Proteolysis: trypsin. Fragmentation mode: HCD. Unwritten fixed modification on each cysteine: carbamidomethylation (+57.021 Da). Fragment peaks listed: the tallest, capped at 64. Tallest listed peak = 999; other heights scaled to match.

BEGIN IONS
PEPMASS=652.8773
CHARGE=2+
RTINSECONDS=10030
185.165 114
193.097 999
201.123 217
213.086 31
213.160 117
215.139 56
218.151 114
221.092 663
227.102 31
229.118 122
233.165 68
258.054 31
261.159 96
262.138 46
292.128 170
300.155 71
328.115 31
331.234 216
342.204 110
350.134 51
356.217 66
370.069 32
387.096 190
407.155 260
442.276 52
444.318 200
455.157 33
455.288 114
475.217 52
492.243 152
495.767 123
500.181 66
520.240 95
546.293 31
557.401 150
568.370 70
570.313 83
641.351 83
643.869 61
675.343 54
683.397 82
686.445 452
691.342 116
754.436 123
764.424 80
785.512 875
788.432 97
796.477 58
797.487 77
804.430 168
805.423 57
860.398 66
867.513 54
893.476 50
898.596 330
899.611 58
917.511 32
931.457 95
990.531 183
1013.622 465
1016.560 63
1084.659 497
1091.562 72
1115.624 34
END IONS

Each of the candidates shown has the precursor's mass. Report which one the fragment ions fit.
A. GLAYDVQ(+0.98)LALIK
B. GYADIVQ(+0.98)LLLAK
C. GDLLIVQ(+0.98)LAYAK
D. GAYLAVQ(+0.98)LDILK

B = GYADIVQ(+0.98)LLLAK. Matched b and y ions by option: 5 for A, 13 for B, 1 for C and 2 for D.

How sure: 0.99
Peaks accounted for: [(185.165, "IV-28 internal"), (193.097, "a2"), (201.123, "y2-17"), (213.160, "IV internal"), (218.151, "y2"), (221.092, "b2"), (229.118, "DI internal"), (292.128, "b3"), (300.155, "ADI internal"), (331.234, "y3"), (342.204, "IVQ(+0.98) internal"), (350.134, "YAD internal"), (356.217, "Q(+0.98)LL internal"), (407.155, "b4"), (444.318, "y4"), (455.288, "IVQ(+0.98)L internal"), (492.243, "a5"), (520.240, "b5"), (557.401, "y5"), (643.869, "parent-18^2+"), (686.445, "y6"), (785.512, "y7"), (898.596, "y8"), (1013.622, "y9"), (1084.659, "y10")]